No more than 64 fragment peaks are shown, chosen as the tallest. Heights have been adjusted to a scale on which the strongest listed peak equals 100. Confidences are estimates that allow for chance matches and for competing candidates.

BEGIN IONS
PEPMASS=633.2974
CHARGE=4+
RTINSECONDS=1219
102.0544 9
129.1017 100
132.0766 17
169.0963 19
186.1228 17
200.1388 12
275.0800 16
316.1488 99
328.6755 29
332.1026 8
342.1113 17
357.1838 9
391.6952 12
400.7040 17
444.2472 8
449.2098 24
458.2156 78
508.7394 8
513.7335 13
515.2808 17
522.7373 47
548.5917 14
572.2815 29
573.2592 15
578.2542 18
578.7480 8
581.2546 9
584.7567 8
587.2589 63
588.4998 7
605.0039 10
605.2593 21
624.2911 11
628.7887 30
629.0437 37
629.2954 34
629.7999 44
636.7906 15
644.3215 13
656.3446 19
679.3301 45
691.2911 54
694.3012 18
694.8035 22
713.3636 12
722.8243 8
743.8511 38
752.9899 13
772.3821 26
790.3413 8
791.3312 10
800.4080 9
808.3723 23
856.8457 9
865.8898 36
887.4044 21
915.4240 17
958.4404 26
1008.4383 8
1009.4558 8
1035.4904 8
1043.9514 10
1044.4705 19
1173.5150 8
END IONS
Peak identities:
imm(E): 102.0544
PA internal: 169.0963
KG internal: 186.1228
KA internal: 200.1388
y3: 316.1488
b7^2: 328.6755
b8^2: 357.1838
b9-H2O^2: 391.6952
b9^2: 400.7040
y4: 444.2472
b10-H2O^2: 449.2098
b10^2: 458.2156
b11-H2O^2: 513.7335
y5: 515.2808
b11^2: 522.7373
b17^3: 548.5917
y12^2: 572.2815
b12-H2O^2: 578.2542
b12-NH3^2: 578.7480
b12^2: 587.2589
precursor-H2O^4: 628.7887
precursor-NH3^4: 629.0437
precursor-NH3^4 M+1: 629.2954
y13^2: 629.7999
b13^2: 636.7906
y6: 644.3215
b7: 656.3446
y14^2: 679.3301
b14^2: 694.3012
b14^2 M+1: 694.8035
b8: 713.3636
b15^2: 722.8243
y15^2: 743.8511
y8: 772.3821
b9: 800.4080
y16^2: 808.3723
y17^2: 865.8898
y9: 887.4044
b10: 915.4240
y10: 958.4404
b21^2: 1008.4383
b22^2: 1043.9514
b11: 1044.4705
b12: 1173.5150
Assignment: ARKGAGDGSDEEVDGKADGAEAKPAE (confidence 99%)
Mods: none | Molecular formula: C101H164N32O44 | Intensity explained: 75% | Bond coverage: 16 of 25 | Protein: Myosin-9 (MYH9, P35579) | Species: Homo sapiens | Residues the ladder does not order: A1-D7, G19-A20, P24-E26

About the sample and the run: This sample is of Homo sapiens origin. Spectra were acquired by HCD fragmentation.